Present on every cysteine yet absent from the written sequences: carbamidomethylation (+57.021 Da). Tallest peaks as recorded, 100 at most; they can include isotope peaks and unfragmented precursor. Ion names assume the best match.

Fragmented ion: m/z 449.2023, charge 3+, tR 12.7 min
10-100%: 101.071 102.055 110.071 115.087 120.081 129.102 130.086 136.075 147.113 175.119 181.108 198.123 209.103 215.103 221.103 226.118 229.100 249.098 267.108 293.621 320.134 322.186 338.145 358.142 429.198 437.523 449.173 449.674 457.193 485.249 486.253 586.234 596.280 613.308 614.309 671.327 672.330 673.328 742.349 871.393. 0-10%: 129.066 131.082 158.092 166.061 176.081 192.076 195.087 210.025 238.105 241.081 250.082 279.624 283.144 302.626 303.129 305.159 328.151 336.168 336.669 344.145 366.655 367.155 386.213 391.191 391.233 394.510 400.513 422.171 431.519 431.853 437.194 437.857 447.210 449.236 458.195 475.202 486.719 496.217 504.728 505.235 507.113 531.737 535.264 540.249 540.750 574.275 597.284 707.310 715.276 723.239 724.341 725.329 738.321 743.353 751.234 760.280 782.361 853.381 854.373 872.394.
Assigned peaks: 175.119 is y1 +R, 322.186 is y2 +F, 485.249 is y3 +Y, 613.308 is y4 +Q, 742.349 is y5 +E, 871.393 is y6 +E, 504.728 is y7 2+ +H, 540.249 is y8 2+ +A, 267.108 is b2 +EH, 338.145 is b3 +A, 475.202 is b4 +H, 238.105 is b4 2+, 302.626 is b5 2+ +E, 158.092 is y1-NH3, 305.159 is y2-NH3, 596.280 is y4-NH3, 724.341 is y5-H2O, 725.329 is y5-NH3, 853.381 is y6-H2O, 854.373 is y6-NH3, 496.217 is y7-NH3 2+, 531.737 is y8-NH3 2+, 249.098 is b2-H2O, 320.134 is b3-H2O, 457.193 is b4-H2O, 229.100 is b4-H2O 2+, 293.621 is b5-H2O 2+, 715.276 is b6-H2O, 358.142 is b6-H2O 2+, 422.171 is b7-H2O 2+, 102.055 is a1, 447.210 is a4, 181.108 is internal HA-CO, 209.103 is internal HA, 101.071 is immonium Q, 110.071 is immonium H, 120.081 is immonium F, 136.075 is immonium Y, 303.129 is b5 2+ 13C, 458.195 is b4-H2O 13C, 486.253 is y3 13C, 505.235 is y7 2+ 13C, 540.750 is y8 2+ 13C, 597.284 is y4-NH3 13C, 614.309 is y4 13C, 743.353 is y5 13C, 872.394 is y6 13C
Candidate: EHAHEEQYFR
Estimated probability: 99%
Close rivals: -
Chemical formula: C59H80N18O19 | Calculated mass: 1344.5847 Da | Explained intensity: 54% | Precursor neutral mass: 1344.585 Da | Termini: one end was not made by the enzyme

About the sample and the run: organism=Actinia fragacea. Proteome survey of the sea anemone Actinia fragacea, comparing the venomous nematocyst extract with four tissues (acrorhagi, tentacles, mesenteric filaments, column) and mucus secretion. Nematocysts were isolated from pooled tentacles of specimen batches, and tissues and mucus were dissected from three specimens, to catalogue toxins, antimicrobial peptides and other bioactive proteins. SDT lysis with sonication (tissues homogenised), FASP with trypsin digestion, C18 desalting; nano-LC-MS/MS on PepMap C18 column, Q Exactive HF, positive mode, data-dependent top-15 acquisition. Experimental condition: extract: SDT buffer protein extract, trypsin digest. Enzyme: trypsin. Acquired on Q Exactive HF.